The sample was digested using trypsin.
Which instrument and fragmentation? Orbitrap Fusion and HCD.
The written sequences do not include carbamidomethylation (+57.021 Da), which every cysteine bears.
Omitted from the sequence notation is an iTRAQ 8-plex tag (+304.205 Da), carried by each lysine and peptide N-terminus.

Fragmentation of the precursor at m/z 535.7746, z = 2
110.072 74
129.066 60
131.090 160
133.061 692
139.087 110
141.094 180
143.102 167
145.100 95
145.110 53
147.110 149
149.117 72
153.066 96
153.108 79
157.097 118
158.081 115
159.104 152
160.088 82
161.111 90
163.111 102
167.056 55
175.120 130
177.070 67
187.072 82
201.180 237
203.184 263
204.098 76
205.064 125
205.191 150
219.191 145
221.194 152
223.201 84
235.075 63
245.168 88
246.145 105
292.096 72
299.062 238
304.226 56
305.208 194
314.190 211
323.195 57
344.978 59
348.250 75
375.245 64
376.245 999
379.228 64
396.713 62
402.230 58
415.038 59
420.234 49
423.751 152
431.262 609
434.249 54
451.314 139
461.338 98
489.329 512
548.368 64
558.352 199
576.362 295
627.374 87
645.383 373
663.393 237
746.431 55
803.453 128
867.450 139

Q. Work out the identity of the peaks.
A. 133.061 y(1)+ +N, 204.098 y(2)+ +A, 376.245 b(1)+ +A, 489.329 b(2)+ +L, 576.362 b(3)+ +S, 663.393 b(4)+ +S, 867.450 b(6)+ +M(+15.99)G, 187.072 y(2)-NH3+, 558.352 b(3)-H2O+, 645.383 b(4)-H2O+, 746.431 b(5)-CH4SO+, 803.453 b(6)-CH4SO+, 348.250 a(1)+, 461.338 a(2)+, 548.368 a(3)+, 292.096 int(SM(+15.99)G)

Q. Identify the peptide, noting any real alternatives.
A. ALSSM(+15.99)GAN
Estimated confidence: firm, 99%
Could also be: none found

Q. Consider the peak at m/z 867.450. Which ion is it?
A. The signal at m/z 867.450 is annotated b(6)+: the first 6 residues (ALSSMG), charge 1+.

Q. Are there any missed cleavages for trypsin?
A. None were missed.

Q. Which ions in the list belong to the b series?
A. b1, b2, b3, b4 and b6.